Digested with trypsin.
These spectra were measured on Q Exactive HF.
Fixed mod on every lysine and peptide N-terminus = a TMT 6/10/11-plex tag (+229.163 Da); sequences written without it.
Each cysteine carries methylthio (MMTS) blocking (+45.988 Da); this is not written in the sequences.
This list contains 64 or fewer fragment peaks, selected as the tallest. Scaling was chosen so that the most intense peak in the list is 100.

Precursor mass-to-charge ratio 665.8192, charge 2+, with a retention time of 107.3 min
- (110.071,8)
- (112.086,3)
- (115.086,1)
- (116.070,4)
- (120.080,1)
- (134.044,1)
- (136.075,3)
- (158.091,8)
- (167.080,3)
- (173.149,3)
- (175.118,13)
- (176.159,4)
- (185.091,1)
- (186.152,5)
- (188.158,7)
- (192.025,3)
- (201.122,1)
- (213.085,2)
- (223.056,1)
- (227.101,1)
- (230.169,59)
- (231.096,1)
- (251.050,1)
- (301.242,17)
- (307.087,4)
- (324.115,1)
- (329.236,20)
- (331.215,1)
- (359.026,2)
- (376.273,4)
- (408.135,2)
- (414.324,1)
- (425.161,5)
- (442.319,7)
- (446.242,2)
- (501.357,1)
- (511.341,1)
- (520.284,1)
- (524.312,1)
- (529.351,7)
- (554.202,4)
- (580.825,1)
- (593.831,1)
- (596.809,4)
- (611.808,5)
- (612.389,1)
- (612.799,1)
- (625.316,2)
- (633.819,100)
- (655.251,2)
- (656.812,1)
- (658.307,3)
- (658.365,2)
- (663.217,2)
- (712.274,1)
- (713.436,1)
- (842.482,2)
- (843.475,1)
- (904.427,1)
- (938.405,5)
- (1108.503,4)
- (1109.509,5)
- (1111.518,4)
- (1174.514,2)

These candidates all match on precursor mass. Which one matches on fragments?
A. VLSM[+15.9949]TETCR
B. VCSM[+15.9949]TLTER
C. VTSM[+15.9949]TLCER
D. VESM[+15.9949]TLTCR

Answer: A
Matching b and y ions: 8 for A, 2 for B, 2 for C and 4 for D.

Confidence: near certain
Peaks accounted for: p-CH4SO 2+ = 633.819; tag ion = 230.169; b1 = 329.236; a1 = 301.242; y1 = 175.118; y1-NH3 = 158.091; b3 = 529.351; b2 = 442.319; y3 = 425.161; y8-CH4SO = 938.405; y2-NH3 = 307.087; y4 = 554.202; immonium R-NH3 = 112.086; y3-NH3 = 408.135; b6-CH4SO = 842.482; y5 = 655.251; b4-CH4SO = 612.389; a3 = 501.357; p-H2O 2+ = 656.812; b3-H2O = 511.341; y2 = 324.115; b5-CH4SO = 713.436; a2 = 414.324